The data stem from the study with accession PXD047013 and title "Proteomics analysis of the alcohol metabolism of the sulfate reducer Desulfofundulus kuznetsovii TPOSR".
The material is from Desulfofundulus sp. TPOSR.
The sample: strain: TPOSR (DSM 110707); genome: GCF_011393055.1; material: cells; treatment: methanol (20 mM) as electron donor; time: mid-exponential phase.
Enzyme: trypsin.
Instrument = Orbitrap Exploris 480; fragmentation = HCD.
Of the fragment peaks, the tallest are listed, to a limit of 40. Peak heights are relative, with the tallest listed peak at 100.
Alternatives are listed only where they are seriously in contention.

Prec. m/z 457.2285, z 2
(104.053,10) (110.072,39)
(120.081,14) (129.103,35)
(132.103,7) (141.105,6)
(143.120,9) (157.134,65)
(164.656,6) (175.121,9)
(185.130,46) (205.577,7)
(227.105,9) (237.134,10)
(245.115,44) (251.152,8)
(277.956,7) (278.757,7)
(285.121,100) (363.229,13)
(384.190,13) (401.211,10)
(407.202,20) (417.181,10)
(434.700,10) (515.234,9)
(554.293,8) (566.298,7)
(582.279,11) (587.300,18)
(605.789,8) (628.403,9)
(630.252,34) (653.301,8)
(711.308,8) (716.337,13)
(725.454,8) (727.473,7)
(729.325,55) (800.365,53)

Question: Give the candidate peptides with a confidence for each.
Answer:
1. IAVDMVHE (0.99)

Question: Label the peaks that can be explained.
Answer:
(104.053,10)[imm. M] (110.072,39)[imm. H]
(120.081,14)[unknown] (129.103,35)[unknown]
(132.103,7)[unknown] (141.105,6)[unknown]
(143.120,9)[unknown] (157.134,65)[a2+]
(164.656,6)[unknown] (175.121,9)[unknown]
(185.130,46)[b2+] (205.577,7)[unknown]
(227.105,9)[unknown] (237.134,10)[internal VH]
(245.115,44)[unknown] (251.152,8)[unknown]
(277.956,7)[unknown] (278.757,7)[unknown]
(285.121,100)[y2+] (363.229,13)[unknown]
(384.190,13)[y3+] (401.211,10)[unknown]
(407.202,20)[unknown] (417.181,10)[internal AVDM]
(434.700,10)[unknown] (515.234,9)[y4+]
(554.293,8)[unknown] (566.298,7)[unknown]
(582.279,11)[unknown] (587.300,18)[unknown]
(605.789,8)[unknown] (628.403,9)[unknown]
(630.252,34)[y5+] (653.301,8)[unknown]
(711.308,8)[unknown] (716.337,13)[unknown]
(725.454,8)[unknown] (727.473,7)[unknown]
(729.325,55)[y6+] (800.365,53)[y7+]

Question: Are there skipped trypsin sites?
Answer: There are none.

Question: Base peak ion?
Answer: m/z 285.121 = y2+; the last 2 residues (HE), charge 1+.

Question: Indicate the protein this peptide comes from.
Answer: Pyruvate, phosphate dikinase (GFC01_02845, A0A6N7INL0, Desulfofundulus thermobenzoicus), residues 349 to 356 (shared; other genes: 1).

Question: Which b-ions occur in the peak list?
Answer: b2.